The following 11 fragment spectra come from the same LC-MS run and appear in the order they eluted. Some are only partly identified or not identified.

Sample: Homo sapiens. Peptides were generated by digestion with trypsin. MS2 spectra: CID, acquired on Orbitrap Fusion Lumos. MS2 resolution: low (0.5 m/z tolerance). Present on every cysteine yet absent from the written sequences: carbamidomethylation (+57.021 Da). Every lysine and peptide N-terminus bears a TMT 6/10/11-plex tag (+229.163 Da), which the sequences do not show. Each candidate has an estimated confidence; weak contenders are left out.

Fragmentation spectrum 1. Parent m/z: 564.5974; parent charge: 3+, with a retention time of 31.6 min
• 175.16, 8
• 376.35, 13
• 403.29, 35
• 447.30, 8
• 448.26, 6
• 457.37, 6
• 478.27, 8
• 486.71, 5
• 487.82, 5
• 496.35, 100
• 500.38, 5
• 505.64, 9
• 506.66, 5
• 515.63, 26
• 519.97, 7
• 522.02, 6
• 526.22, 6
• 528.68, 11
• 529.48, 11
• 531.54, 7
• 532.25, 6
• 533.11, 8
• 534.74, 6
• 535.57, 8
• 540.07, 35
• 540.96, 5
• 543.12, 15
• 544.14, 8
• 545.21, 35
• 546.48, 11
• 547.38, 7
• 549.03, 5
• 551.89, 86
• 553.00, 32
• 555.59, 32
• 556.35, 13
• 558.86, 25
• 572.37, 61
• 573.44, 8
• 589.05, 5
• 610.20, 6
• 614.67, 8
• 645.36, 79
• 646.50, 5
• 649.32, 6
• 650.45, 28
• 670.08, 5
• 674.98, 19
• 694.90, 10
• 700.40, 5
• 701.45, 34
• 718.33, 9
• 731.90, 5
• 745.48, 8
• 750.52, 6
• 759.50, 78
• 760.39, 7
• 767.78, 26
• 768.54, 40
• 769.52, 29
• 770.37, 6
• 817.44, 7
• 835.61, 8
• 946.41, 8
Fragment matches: y(1) +R = 175.16, y(3) +VE = 403.29, y(4) +D[Cation:Na] = 540.07, y(8)^2 = 496.35, y(11)^2 +IDE = 674.98, b(2) +NI = 457.37, b(3) +D = 572.37, b(4) +E = 701.45, b(9)^2 = 645.36, b(10)^2 +V = 694.90, b(11)^2 +E = 759.50, parent-H2O^3 = 558.86, y(4) 13C = 540.96, b(3) 13C = 573.44
Best match: NIDEHANEDVER plus a sodium ion in place of a proton (+21.982 Da), site not determined
Match probability: 90%
From protein: Ras-related protein Rab-10 (RAB10, P61026)
Taxon: Homo sapiens

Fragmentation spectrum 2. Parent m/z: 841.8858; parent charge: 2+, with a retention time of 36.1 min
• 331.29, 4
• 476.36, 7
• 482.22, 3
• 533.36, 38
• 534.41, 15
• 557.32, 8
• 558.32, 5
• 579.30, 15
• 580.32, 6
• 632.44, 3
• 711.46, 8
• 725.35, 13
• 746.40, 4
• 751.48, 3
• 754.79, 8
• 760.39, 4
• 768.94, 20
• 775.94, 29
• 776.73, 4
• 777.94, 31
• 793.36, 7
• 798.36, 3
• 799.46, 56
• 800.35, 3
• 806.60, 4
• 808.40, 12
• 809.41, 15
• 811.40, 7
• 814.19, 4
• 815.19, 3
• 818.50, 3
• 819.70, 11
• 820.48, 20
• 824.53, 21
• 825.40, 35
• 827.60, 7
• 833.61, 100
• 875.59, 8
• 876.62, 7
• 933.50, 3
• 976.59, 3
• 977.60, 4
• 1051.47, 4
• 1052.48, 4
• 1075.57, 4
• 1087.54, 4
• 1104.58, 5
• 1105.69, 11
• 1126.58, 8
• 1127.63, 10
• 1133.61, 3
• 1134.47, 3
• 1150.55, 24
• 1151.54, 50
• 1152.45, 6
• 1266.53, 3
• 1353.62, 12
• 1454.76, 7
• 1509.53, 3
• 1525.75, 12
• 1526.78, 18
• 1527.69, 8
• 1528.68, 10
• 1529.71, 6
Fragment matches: y(4) = 482.22, y(5) +P = 579.30, y(7) +TQ = 808.40, y(9) +NE = 1051.47, y(10) +V = 1150.55, b(1) +T = 331.29, b(3) +SD = 533.36, b(4) +V = 632.44, b(5) +N = 746.40, b(6) +E = 875.59, b(7) +T = 976.59, b(8) +Q = 1104.58, y(10)-NH3 = 1133.61, b(8)-NH3 = 1087.54, b(3) 13C = 534.41, y(5) 13C = 580.32
Best match: TSDVNETQPPQSE plus a sodium ion in place of a proton (+21.982 Da), site not determined
Match probability: 90%
From protein: Myosin-10 (MYH10, P35580)
Taxon: Homo sapiens

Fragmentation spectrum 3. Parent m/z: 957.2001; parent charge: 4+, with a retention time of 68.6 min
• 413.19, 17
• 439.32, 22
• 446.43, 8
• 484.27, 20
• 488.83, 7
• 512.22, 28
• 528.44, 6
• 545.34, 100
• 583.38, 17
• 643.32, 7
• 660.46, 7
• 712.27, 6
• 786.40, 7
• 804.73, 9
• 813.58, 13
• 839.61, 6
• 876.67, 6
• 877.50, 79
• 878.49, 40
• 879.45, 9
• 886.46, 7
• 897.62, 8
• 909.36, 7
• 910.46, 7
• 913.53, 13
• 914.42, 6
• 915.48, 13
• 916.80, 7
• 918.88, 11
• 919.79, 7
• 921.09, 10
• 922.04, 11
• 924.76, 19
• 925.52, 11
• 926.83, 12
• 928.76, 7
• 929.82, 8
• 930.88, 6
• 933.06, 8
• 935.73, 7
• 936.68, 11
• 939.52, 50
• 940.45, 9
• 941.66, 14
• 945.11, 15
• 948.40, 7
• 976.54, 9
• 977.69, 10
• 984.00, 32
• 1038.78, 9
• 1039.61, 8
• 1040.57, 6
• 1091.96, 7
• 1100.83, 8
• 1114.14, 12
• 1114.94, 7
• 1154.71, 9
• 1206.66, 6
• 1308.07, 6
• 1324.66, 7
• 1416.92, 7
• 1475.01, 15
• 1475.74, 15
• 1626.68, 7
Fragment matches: y(6) = 877.50, y(6)^2 = 439.32, y(7) +V = 976.54, y(7)^2 = 488.83, y(20)^2 = 1100.83, b(5) = 786.40, b(9) = 1154.71, b(14)^2 = 813.58, b(19)^2 = 1038.78, b(28)^2 = 1475.01, y(6) 13C = 878.49
Best match: NAEQNGPVDGQGDNPGPQAAEQGTDTAVPSDSDK via the M+1 peak
Match probability: 30%
Also possible: NAEQNGPVDGQGDN[Deamidated]PGPQAAEQGTDTAVPSDSDK 25%; NAEQNGPVDGQ[Deamidated]GDNPGPQAAEQGTDTAVPSDSDK 10%; NAEQN[Deamidated]GPVDGQGDNPGPQAAEQGTDTAVPSDSDK 10%

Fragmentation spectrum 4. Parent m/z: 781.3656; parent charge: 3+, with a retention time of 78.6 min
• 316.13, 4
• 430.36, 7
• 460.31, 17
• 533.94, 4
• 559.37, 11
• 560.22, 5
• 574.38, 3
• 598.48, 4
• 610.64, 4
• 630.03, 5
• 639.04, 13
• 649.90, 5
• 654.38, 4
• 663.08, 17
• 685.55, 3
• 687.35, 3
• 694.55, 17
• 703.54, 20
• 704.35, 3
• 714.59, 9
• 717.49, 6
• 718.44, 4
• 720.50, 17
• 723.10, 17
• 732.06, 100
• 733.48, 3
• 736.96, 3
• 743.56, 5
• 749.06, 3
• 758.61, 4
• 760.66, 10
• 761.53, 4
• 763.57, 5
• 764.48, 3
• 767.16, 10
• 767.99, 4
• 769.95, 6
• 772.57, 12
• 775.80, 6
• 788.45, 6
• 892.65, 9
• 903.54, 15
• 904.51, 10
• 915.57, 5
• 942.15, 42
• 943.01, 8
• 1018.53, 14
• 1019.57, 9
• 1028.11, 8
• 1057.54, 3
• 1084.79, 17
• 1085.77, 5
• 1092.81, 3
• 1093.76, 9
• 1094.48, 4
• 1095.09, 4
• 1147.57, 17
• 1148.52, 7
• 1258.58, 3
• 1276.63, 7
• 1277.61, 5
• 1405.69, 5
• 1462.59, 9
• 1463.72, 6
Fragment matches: y(4) = 460.31, y(10)^2 = 533.94, y(12)^2 +EE = 663.08, y(13)^2 +D = 720.50, y(17)^2 = 892.65, b(2) +SI = 430.36, b(3) +E = 559.37, b(5) +GT = 717.49, b(6) +A = 788.45, b(7) +D = 903.54, b(8) +D = 1018.53, b(9) +E = 1147.57, b(10) +E = 1276.63, b(10)^2 = 639.04, b(11) +E = 1405.69, b(11)^2 = 703.54, b(12) +G = 1462.59, b(12)^2 = 732.06, b(16)^2 = 942.15, b(18)^2 +TA = 1028.11, b(19)^2 +I = 1084.79, b(10)-H2O = 1258.58, b(12)-H2O^2 = 723.10, b(13)-H2O^2 = 772.57, b(11)-H2O^2 or y(6) = 694.55, b(5) 13C = 718.44, b(7) 13C = 904.51, b(8) 13C = 1019.57, b(9) 13C = 1148.52, b(10) 13C = 1277.61, b(12) 13C = 1463.72
Best match: SIEGTADDEEEGVSPDTAIR + a sodium ion in place of a proton (+21.982 Da) (site open)
Match probability: 90%
From protein: Sister chromatid cohesion protein PDS5 homolog A (PDS5A, Q29RF7)
Taxon: Homo sapiens

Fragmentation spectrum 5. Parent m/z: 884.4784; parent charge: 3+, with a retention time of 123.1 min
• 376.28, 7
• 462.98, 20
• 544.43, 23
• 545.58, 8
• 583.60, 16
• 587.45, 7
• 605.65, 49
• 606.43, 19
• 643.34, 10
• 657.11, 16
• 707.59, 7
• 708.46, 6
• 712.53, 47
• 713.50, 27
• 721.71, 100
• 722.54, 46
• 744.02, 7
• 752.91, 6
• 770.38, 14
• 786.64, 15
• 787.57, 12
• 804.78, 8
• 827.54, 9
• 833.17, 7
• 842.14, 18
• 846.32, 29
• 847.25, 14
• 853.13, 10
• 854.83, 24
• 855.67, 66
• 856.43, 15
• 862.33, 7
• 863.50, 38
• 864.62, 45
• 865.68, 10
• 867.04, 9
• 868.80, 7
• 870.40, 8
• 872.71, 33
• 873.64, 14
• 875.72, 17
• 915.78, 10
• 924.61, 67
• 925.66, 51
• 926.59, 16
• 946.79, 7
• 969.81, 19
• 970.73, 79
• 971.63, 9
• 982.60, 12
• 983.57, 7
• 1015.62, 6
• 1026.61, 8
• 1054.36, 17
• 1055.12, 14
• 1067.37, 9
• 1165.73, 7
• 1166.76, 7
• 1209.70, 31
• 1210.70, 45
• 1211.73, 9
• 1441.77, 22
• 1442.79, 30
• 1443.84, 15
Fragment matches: none
Best match: none found

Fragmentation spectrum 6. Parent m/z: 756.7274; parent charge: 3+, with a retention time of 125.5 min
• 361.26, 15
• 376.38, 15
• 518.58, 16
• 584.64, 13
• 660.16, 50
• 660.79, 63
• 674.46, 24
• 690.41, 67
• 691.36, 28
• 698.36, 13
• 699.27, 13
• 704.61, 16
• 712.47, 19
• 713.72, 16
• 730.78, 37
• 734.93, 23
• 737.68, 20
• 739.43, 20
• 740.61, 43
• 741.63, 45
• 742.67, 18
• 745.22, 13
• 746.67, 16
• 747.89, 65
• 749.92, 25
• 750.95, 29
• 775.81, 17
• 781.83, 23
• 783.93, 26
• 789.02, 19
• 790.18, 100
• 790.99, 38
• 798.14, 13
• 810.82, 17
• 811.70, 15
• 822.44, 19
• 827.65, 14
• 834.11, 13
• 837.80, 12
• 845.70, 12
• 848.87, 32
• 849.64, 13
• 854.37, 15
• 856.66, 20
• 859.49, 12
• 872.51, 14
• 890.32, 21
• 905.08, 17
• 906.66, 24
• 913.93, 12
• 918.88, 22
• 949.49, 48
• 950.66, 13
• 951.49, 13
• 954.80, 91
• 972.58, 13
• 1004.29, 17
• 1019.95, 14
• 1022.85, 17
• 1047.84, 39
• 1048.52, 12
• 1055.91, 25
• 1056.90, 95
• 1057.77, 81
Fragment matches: y(6) = 690.41, y(16)^2 = 848.87, y(17)^2 +I = 905.08, b(5) = 741.63, b(13)^2 = 790.18, b(17)^2 = 1004.29, b(18)^2 +S = 1047.84, y(3) or b(1) = 361.26, y(18)^2 or b(16)^2 = 954.80, parent-H2O^3 = 750.95, y(6) 13C = 691.36, b(5) 13C = 742.67
Best match: MVIPALIQSDSGDSIEVSR + a sodium ion in place of a proton (+21.982 Da) (site open)
Match probability: 35%

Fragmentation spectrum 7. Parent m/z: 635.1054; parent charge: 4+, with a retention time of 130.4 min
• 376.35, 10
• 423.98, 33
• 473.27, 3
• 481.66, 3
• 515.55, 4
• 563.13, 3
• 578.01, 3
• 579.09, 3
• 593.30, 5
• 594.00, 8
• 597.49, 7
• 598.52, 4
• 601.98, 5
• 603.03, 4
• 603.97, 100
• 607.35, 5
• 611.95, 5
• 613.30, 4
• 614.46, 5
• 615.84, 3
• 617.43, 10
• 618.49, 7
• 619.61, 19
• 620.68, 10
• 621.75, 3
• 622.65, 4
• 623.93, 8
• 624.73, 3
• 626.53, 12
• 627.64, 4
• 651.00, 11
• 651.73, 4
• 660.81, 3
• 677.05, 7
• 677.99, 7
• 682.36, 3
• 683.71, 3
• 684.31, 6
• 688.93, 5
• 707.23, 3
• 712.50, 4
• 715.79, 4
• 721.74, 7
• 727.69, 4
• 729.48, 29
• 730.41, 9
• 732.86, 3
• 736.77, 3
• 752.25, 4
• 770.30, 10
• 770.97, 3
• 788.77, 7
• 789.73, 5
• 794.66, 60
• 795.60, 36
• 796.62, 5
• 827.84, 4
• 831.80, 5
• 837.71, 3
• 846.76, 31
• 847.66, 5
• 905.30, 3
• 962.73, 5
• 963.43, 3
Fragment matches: y(1) +K = 376.35, y(3) +KI = 846.76, y(3)^2 = 423.98, y(6)^2 +IYD = 619.61, y(11)^3 = 603.97, b(4) = 614.46, b(5) +D = 729.48, b(10)^2 = 651.00, b(5) 13C = 730.41, y(3) 13C = 847.66
Best match: TIAVDFASEDIYDKIK with a sodium ion in place of a proton (+21.982 Da) (unlocalised)
Match probability: 90%
From protein: Very-long-chain 3-oxoacyl-CoA reductase (HSD17B12, Q53GQ0)
Taxon: Homo sapiens

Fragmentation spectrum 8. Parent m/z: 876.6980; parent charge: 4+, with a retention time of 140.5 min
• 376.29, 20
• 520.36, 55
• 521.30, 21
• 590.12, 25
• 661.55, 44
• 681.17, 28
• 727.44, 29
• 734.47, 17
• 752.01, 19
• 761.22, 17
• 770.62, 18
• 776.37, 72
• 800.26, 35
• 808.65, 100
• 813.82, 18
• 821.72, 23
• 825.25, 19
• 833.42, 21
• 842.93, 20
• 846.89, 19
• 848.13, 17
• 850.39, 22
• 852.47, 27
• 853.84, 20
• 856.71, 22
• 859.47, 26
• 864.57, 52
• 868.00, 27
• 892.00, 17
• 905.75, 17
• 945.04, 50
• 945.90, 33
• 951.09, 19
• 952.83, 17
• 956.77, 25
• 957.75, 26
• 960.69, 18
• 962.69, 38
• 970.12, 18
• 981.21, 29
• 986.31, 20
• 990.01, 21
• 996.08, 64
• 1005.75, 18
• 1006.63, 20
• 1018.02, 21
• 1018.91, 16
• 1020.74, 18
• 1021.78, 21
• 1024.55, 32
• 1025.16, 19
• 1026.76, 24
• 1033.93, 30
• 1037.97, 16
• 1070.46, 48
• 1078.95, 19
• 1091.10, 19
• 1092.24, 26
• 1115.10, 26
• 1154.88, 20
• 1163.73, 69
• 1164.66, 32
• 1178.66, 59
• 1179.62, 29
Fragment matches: y(1) +K = 376.29, y(3) +SG = 520.36, y(5) +DV = 734.47, y(8)^2 +N[Deamidated]DK = 661.55, y(12)^2 = 945.04, y(15)^2 +LNI = 1115.10, y(16)^2 +P = 1163.73, y(16)^3 = 776.37, b(9) = 1178.66, b(12)^2 +PLN = 752.01, b(13)^2 +I = 808.65, b(16)^2 +ECF = 1026.76, b(17)^2 +M = 1092.24, b(15)^2 or y(21)^3 = 952.83, y(3) 13C = 521.30, b(9) 13C = 1179.62
Best match: LMSSNSTDLPLNIECFMN[Deamidated]DKDVSGK
Match probability: 85%
From protein: Heat shock protein 105 kDa (HSPH1, Q92598)
Taxon: Homo sapiens

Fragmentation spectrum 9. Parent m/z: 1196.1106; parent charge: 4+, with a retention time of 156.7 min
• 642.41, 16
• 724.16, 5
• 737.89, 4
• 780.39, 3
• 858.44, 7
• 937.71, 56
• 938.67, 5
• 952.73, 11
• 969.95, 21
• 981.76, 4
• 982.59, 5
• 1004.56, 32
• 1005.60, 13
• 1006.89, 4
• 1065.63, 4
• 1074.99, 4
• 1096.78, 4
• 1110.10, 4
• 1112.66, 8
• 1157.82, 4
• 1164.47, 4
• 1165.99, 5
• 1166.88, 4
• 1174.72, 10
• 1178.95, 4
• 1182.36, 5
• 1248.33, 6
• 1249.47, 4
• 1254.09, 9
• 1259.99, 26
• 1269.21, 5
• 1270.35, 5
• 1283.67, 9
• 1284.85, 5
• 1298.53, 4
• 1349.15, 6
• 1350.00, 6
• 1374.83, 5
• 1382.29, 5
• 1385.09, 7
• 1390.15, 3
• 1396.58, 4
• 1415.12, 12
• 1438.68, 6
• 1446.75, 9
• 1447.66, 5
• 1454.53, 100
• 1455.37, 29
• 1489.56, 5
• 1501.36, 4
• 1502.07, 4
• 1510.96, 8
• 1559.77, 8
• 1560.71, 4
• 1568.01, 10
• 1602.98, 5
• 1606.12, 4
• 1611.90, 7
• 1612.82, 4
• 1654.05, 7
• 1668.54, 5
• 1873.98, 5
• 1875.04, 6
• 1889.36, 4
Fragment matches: y(9) = 1004.56, y(15)^2 = 981.76, y(17)^2 +QE = 1110.10, y(18)^2 +E = 1174.72, y(21)^2 +SM[Oxidation]D = 1349.15, y(23)^2 +PL = 1454.53, y(23)^3 = 969.95, y(24)^2 +L = 1510.96, y(25)^2 +N = 1568.01, y(27)^3 +IS = 1112.66, b(5) = 858.44, b(9) = 1283.67, b(9)^2 = 642.41, b(10) +Y = 1446.75, b(11) +I = 1559.77, b(14) +SNL = 1873.98, y(22)^3 or b(14)^2 = 937.71, y(9) 13C = 1005.60, b(9) 13C = 1284.85, b(10) 13C = 1447.66, b(11) 13C = 1560.71, b(14) 13C = 1875.04
Best match: QQEQDPTNLYISNLPLSM[Oxidation]DEQELENMLKPFGQVISTR via the M+1 peak
Match probability: 80%

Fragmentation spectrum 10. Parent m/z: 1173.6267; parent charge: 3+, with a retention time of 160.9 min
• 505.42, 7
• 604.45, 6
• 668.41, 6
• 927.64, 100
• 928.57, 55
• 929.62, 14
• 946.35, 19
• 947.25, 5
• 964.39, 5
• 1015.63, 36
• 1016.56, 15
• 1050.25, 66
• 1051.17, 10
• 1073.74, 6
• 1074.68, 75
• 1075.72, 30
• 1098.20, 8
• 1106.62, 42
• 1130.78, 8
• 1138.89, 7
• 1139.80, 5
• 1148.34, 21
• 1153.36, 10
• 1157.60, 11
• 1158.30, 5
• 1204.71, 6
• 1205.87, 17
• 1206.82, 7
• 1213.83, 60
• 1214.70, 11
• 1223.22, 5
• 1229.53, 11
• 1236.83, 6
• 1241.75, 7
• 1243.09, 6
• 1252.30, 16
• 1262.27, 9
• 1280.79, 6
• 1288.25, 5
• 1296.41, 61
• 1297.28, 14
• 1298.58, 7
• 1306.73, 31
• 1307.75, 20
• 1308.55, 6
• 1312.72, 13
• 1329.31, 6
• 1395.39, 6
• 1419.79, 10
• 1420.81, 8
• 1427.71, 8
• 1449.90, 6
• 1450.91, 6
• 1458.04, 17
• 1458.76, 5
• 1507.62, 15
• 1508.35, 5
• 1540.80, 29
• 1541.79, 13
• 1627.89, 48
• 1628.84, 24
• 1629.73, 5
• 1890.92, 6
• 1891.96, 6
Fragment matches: y(2) +EK = 505.42, y(3) +V = 604.45, y(6) +PLL = 927.64, y(7) +F = 1074.68, y(8) +M = 1205.87, y(9) +T = 1306.73, y(10) +I = 1419.79, y(14) = 1890.92, y(14)^2 = 946.35, y(20)^2 = 1252.30, b(7) = 1015.63, b(9) +PE = 1241.75, b(10) +A = 1312.72, b(11) +D = 1427.71, b(12) +L = 1540.80, b(13) +S = 1627.89, b(17)^2 = 1050.25, b(18)^2 +I = 1106.62, b(21)^2 +TMF = 1296.41, b(24)^2 +PLL = 1458.04, b(25)^2 +V = 1507.62, b(19)-H2O^2 = 1148.34, b(20)-H2O^2 = 1213.83, b(7) 13C = 1016.56, y(7) 13C = 1075.72, y(8) 13C = 1206.82, y(9) 13C = 1307.75, y(10) 13C = 1420.81, b(12) 13C = 1541.79, b(13) 13C = 1628.84, y(14) 13C = 1891.96
Best match: MVLQNLSPEADLSPENMITMFPLLVEK via the M+1 peak
Match probability: 55%
Also possible: MVLQNLSPEADLSPEN[Deamidated]MITMFPLLVEK 20%
Either deamidation, or the instrument picked a heavier isotope.

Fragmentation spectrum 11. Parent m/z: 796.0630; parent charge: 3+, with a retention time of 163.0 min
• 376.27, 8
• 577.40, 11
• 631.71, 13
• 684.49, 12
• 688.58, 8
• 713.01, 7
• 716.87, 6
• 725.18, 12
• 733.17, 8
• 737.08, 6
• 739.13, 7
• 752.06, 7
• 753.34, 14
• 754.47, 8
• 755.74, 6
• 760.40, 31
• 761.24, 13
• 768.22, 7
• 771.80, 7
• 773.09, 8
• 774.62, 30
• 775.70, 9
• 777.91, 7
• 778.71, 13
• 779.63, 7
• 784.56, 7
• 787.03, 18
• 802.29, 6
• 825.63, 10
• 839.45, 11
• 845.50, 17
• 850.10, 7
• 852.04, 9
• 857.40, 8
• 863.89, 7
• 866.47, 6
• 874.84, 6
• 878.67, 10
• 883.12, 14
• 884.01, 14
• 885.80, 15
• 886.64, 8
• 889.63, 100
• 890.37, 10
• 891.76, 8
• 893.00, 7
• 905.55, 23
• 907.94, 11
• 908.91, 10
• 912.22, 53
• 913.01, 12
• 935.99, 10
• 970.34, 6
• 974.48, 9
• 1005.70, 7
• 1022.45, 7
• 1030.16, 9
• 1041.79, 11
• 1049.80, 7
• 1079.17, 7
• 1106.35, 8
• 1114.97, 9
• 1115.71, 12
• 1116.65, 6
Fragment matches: y(4) = 577.40, y(6) +FD = 839.45, y(14)^2 = 852.04, y(17)^2 +LLD = 1022.45, b(4) = 684.49, b(12)^2 = 774.62, b(14)^2 +FD = 905.55
Best match: ILLDQVEEAVADFDECIR and a sodium ion in place of a proton (+21.982 Da), position not fixed by the fragments
Match probability: 40%